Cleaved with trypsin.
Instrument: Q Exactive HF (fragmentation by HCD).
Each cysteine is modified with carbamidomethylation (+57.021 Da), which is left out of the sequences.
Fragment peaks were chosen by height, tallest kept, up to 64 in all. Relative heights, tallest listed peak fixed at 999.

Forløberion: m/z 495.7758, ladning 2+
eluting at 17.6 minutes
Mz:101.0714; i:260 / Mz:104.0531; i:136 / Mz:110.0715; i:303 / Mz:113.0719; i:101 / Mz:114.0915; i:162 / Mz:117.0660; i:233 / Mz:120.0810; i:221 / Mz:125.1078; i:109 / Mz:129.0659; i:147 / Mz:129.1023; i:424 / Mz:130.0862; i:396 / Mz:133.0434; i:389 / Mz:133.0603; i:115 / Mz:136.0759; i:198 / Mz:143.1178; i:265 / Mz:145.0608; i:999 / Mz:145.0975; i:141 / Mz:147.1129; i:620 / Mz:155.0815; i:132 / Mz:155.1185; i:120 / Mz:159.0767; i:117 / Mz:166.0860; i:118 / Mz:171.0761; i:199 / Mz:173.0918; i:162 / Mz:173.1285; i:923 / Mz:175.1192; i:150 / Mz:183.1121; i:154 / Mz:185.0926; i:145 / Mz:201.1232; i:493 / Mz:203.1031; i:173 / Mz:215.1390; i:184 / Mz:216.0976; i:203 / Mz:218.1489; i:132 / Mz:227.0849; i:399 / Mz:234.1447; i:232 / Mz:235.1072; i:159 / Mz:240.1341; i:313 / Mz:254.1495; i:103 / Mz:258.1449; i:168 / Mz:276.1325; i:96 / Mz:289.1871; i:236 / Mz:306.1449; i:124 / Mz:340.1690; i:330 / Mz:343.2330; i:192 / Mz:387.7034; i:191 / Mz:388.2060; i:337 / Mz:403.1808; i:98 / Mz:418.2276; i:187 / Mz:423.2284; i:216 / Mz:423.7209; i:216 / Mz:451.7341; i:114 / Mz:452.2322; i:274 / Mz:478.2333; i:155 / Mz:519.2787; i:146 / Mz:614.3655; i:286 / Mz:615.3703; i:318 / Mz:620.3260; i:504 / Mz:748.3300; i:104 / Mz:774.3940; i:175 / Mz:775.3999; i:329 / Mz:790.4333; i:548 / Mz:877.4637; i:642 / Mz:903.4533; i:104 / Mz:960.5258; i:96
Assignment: LSGITTEAAK, probability 99%
Mods: none
Chemical formula: C42H75N11O16
Calculated mass: 989.5393 Da
Matched intensity: 37%
Bond coverage: 9 of 9
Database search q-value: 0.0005
Neutral mass: 989.537 Da
Specificity: one end was not made by the enzyme
Annotated peaks:
173.1285  a2
877.4637  y9
147.1129  y1
790.4333  y8
620.3260  y6
201.1232  b2
129.1023  y1-H2O
130.0862  y1-NH3
240.1341  b3-H2O
289.1871  y3
418.2276  y4
258.1449  b3
183.1121  b2-H2O
519.2787  y5
218.1489  y2
403.1808  int TTEA